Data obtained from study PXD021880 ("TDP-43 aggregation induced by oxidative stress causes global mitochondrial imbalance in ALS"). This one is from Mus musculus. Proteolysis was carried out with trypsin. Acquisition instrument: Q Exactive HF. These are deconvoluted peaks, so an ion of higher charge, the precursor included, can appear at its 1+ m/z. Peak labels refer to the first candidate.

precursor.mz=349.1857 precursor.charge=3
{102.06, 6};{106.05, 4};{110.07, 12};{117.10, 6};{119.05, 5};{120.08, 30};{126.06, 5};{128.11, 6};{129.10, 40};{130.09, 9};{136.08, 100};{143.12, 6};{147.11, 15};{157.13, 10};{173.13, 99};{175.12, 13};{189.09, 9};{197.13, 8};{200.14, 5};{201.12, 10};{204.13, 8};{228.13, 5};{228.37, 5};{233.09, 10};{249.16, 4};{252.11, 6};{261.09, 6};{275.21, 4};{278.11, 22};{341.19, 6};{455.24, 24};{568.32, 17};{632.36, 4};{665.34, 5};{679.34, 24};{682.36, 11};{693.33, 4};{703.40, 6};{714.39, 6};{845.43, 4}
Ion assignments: 147.11 = y1, 341.19 = y2, 455.24 = y4, 568.32 = y5, 682.36 = y6, 845.43 = y7, 201.12 = b2, 129.10 = y1-18, 130.09 = y1-17, 665.34 = y6-17, 173.13 = a2, 200.14 = internal NL-28, 228.13 = internal NL, 252.11 = internal GH[+57.0215], 278.11 = internal YN, 110.07 = imm H, 136.08 = imm Y
Best hit: SLYNLGGH[+57.0215]K
Probability correct: 0.75
Alternatives: none
Precursor neutral mass: 1044.535 Da